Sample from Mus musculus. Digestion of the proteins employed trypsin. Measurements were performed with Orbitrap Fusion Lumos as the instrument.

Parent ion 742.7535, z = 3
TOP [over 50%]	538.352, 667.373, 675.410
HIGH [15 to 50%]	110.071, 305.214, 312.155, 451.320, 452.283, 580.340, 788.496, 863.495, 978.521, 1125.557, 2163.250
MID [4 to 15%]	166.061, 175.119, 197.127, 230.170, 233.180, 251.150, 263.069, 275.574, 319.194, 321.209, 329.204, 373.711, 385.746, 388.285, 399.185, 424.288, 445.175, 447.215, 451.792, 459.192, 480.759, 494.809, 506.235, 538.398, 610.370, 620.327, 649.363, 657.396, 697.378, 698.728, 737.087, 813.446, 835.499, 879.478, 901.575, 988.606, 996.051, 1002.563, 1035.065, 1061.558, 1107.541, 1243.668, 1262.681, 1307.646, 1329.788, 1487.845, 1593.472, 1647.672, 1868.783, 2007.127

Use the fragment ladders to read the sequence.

Neutral mass 2225.239 Da (precursor m/z 742.7535, 3+).

y ladder, read from the C-terminal end, beginning with water plus a proton (19.018):
y1 451.320: +432.302 = K(+304.21)
y2 538.352: +87.032 = S
y3 675.410: +137.058 = H
y4 788.496: +113.086 = L/I
y5 901.575: +113.079 = L/I
y6 988.606: +87.031 = S
End of the y ladder to MH+: 1237.64 = an unresolved gap

b series, read from the N-terminus, beginning at a proton (1.007):
b1 452.283: +451.276 = F with the terminal +304.21
b2 580.340: +128.057 = Q
b3 667.373: +87.033 = S
b5 863.495: +196.122 = a mass that would fit P + V
b6 978.521: +115.026 = D
b7 1125.557: +147.036 = M(+15.99)

Given the precursor mass, the b ion at 1125.557 and the y ion at 988.606 break bonds that are 113.09 apart: L/I

Together the steps give [TMTpro]-FQS{196.122}DM[Oxidation]LSLLHSK[TMTpro], with each open stretch written as its mass. I and L are not distinguished.

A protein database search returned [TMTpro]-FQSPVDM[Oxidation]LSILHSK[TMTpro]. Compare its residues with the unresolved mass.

196.122 = PV (calculated 196.121)
Its calculated mass is 2225.238 Da, and the precursor gives 2225.239.

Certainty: 99%
Peak annotations:
mz,ion
451.320,y1
538.352,y2
675.410,y3
788.496,y4
901.575,y5
988.606,y6
494.809,y6++
452.283,b1
580.340,b2
667.373,b3
863.495,b5
978.521,b6
1125.557,b7
657.396,y3-H2O
329.204,y3-H2O++
385.746,y4-H2O++
649.363,b3-H2O
1061.558,b7-CH4SO
1107.541,b7-H2O
1487.845,b11-CH4SO
424.288,a1
835.499,a5
197.127,PV internal
251.150,LH internal
263.069,DM[Oxidation] internal
312.155,PVD internal
399.185,SPVD internal
459.192,PVDM[Oxidation] internal
110.071,immonium H
305.214,tag ion